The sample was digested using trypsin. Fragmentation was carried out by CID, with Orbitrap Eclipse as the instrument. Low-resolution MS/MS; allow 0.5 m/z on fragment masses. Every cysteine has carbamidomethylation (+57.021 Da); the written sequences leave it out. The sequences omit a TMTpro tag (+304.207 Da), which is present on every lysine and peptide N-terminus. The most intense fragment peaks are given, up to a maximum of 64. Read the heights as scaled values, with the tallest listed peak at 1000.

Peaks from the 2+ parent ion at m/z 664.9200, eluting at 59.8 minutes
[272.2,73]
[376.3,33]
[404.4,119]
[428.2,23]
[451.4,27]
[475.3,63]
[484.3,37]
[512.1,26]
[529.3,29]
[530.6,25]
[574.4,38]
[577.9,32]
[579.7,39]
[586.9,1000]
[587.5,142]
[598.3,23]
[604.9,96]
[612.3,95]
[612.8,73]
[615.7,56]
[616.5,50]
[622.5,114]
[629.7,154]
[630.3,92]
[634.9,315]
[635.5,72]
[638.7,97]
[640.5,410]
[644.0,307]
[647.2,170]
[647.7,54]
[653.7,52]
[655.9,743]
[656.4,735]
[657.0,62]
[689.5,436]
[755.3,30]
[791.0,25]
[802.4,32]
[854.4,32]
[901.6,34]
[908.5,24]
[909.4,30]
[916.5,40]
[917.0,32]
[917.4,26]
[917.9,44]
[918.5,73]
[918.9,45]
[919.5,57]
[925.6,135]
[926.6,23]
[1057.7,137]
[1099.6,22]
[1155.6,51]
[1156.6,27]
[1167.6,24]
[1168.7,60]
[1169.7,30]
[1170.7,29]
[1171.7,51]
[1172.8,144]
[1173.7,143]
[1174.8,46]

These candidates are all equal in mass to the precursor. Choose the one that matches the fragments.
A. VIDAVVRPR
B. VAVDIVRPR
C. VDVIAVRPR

Best fit: B

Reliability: 99%
Fragment ions: {"y2": 272.2, "y5": 640.5, "y8": 925.6, "b1": 404.4, "b2": 475.3, "b3": 574.4, "b4": 689.5, "b6": 901.6, "b7": 1057.7, "a1": 376.3, "prec-H2O++": 655.9, "y8 M+1": 926.6}